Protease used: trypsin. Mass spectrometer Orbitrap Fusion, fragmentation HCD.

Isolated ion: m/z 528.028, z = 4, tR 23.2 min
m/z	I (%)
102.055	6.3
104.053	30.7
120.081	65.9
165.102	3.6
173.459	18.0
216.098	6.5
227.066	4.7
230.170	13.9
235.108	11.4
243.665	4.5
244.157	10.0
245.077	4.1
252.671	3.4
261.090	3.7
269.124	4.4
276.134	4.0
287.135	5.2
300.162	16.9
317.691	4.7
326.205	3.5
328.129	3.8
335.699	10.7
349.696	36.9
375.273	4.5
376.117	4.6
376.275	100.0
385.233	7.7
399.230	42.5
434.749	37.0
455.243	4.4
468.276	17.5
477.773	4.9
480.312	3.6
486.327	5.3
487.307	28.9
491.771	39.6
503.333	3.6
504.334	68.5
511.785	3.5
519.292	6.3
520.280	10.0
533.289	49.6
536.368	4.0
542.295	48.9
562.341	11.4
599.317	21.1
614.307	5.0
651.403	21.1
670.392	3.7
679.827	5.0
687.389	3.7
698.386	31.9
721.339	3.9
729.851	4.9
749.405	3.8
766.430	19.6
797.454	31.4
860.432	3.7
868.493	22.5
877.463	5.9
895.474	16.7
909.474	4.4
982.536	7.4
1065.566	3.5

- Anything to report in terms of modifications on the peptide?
  Yes. To be listed: a TMT 6/10/11-plex tag on the N-terminus and a TMT 6/10/11-plex tag on K14.

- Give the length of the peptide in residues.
  14 residues in total.

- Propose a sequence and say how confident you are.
  (+229.16)-THMVVANTMEDFQK(+229.16)
Est. probability: 0.99

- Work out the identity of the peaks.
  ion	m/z
Imm-E	102.055
Imm-M	104.053
Imm-F	120.081
int(NT)	216.098
int(ED-H2O)	227.066
intact tag	230.170
y2-NH3²⁺	244.157
int(ED)	245.077
y2²⁺	252.671
int(ME)	261.090
int(ANT-H2O)	269.124
int(FQ)	276.134
int(ANT)	287.135
b3²⁺	300.162
y3-NH3²⁺	317.691
y3²⁺	326.205
b4²⁺	349.696
int(MED)	376.117
y1	376.275
b5²⁺	399.230
b6²⁺	434.749
b2	468.276
y2-H2O	486.327
y2-NH3	487.307
b7²⁺	491.771
y2	504.334
b8-H2O²⁺	533.289
b8²⁺	542.295
b3	599.317
y3	651.403
a4	670.392
b4	698.386
b11-NH3²⁺	721.339
b11²⁺	729.851
y4-NH3	749.405
y4	766.430
b5	797.454
b6	868.493
y5-H2O	877.463
y5	895.474
b7	982.536
b8-H2O	1065.566